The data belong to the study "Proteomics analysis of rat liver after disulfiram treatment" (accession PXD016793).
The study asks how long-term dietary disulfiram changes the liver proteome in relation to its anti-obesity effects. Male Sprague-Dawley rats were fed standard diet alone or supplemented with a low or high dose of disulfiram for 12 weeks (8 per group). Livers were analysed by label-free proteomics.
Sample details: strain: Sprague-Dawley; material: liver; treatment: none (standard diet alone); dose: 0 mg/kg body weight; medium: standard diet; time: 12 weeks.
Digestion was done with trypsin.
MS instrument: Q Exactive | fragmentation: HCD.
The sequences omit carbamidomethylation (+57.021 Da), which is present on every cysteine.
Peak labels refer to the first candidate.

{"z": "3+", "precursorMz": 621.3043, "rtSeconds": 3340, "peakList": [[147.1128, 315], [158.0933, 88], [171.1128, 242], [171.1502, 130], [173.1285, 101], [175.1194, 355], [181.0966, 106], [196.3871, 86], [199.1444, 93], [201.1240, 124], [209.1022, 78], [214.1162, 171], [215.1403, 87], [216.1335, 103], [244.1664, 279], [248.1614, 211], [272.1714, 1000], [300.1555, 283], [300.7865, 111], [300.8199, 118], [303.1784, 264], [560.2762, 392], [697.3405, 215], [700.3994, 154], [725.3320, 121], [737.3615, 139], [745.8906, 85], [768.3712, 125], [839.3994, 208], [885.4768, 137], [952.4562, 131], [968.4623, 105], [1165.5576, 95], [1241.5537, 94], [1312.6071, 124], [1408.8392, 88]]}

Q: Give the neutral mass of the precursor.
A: The expression (m/z − 1.00728) × 3 evaluates to 1860.891 Da.

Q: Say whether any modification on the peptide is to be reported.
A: None.

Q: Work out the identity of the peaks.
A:
158.0933  y(1)-NH3
171.1128  b(2)
175.1194  y(1)
209.1022  internal-HA
300.1555  b(3)
303.1784  y(2)
560.2762  y(4)
697.3405  y(5)
725.3320  y(12)++
768.3712  y(6)
839.3994  y(7)
968.4623  y(8)
1165.5576  b(11)
1241.5537  y(10)
1312.6071  y(11)

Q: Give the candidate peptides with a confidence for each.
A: IGELHACIEAAHQEQR - very high, 99%

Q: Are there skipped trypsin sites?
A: Zero.

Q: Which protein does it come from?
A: Nuclear mitotic apparatus protein 1 (Numa1, F1LW91), residues 646 to 661.

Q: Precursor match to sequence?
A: Calc. m/z 621.3040, error +0.5 ppm.